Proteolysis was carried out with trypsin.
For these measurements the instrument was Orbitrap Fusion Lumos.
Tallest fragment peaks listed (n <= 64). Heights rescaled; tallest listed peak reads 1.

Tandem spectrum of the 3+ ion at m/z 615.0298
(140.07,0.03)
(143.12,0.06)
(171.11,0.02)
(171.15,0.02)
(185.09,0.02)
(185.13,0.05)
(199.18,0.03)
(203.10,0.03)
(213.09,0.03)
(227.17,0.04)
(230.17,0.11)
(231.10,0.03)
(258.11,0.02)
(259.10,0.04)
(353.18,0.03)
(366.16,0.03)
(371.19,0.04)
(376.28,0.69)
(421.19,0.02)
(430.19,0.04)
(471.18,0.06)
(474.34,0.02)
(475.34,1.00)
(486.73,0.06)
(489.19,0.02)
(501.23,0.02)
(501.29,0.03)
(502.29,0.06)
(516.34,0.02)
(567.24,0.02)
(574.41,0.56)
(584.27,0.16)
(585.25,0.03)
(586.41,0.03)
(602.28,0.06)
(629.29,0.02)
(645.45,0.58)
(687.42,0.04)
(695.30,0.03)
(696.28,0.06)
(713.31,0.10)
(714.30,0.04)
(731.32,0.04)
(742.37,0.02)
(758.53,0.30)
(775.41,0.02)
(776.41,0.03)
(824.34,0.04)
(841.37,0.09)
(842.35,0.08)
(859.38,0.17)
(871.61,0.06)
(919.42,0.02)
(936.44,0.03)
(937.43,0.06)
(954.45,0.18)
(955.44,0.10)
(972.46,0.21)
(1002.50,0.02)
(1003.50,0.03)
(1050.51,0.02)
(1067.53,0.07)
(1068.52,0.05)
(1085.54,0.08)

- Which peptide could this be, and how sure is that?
  ETSGNLEQLLLAVVK(+229.16)
How sure: 99%
Other candidates: -

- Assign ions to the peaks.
  143.12: internal AV-CO
171.11: internal AV
185.13: internal LA
199.18: internal LL-CO
203.10: a2
213.09: b2-H2O
227.17: internal LL
230.17: cleaved tag
231.10: b2
258.11: internal EQ
259.10: internal SGN
353.18: internal LEQ-H2O
371.19: internal LEQ
376.28: y1
471.18: b5-H2O
475.34: y2
489.19: b5
574.41: y3
584.27: b6-H2O
585.25: b6-NH3
602.28: b6
645.45: y4
713.31: b7-H2O
714.30: b7-NH3
731.32: b7
758.53: y5
841.37: b8-H2O
842.35: b8-NH3
859.38: b8
871.61: y6
954.45: b9-H2O
955.44: b9-NH3
972.46: b9
1067.53: b10-H2O
1068.52: b10-NH3
1085.54: b10